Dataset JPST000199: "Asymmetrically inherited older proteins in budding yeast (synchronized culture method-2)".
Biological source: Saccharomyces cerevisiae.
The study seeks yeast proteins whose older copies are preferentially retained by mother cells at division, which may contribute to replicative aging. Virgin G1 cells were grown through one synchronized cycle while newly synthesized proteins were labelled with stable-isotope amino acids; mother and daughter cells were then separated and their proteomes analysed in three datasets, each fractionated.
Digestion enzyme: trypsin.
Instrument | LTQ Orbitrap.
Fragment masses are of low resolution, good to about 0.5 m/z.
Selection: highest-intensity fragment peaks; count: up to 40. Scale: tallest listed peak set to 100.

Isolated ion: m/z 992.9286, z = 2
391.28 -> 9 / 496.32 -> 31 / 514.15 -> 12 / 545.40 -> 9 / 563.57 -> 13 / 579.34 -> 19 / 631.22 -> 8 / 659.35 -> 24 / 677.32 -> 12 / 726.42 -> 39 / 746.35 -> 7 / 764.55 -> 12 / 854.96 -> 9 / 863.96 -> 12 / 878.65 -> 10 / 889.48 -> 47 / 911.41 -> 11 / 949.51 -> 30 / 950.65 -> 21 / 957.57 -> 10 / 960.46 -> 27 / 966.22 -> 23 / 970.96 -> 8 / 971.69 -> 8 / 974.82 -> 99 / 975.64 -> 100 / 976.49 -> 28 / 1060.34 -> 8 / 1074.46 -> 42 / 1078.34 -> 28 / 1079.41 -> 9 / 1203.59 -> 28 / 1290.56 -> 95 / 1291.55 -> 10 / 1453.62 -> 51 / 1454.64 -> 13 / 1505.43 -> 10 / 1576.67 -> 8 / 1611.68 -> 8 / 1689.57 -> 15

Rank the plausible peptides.
EEDGTYSENAYYTAIMK
Posterior probability: 0.99

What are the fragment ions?
y3	391.28
y5	563.57
y6	726.42
y7	889.48
y8	960.46
y9	1074.46
y10	1203.59
y11	1290.56
y12	1453.62
y14	1611.68
y15++	863.96
b8	911.41
y5-H2O	545.40
y15-H2O++	854.96
b5-H2O	514.15
b6-H2O	677.32
b10-H2O	1078.34
b13-H2O	1505.43
b14-H2O	1576.67
b15-H2O	1689.57
y11 iso1	1291.55
y12 iso1	1454.64